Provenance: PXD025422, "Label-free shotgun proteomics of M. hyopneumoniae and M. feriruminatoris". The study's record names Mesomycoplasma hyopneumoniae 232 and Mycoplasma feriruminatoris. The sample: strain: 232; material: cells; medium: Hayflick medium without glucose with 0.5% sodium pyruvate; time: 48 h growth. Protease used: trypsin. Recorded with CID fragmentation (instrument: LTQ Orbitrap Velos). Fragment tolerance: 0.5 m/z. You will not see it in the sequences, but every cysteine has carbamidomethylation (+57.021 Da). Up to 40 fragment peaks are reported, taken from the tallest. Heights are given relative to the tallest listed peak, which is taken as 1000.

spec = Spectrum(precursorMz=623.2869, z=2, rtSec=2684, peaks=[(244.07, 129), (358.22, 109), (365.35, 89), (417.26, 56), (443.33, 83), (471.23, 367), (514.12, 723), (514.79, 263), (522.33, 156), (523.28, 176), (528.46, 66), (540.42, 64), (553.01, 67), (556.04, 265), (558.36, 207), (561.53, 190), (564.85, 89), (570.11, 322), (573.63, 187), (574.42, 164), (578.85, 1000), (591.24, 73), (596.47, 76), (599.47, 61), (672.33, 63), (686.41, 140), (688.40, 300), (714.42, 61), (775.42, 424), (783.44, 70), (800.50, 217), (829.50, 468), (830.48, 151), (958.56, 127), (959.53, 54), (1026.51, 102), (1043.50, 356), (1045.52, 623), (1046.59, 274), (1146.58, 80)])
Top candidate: DQNLSNQDQLA
Conf.: near certain, 99%
Next best: none found
Precursor mass error: -3.3 ppm; Bonds covered: 7 of 10; Protein match: Uncharacterized protein (mhp493, Q600G2); Protein positions: 791-801; Precursor neutral mass: 1244.559 Da
Explained peaks:
mz,ion
688.40,y6
775.42,y7
244.07,b2
358.22,b3
471.23,b4
558.36,b5
672.33,b6
800.50,b7
1043.50,b9
540.42,b5-H2O
783.44,b7-NH3
1026.51,b9-NH3
443.33,a4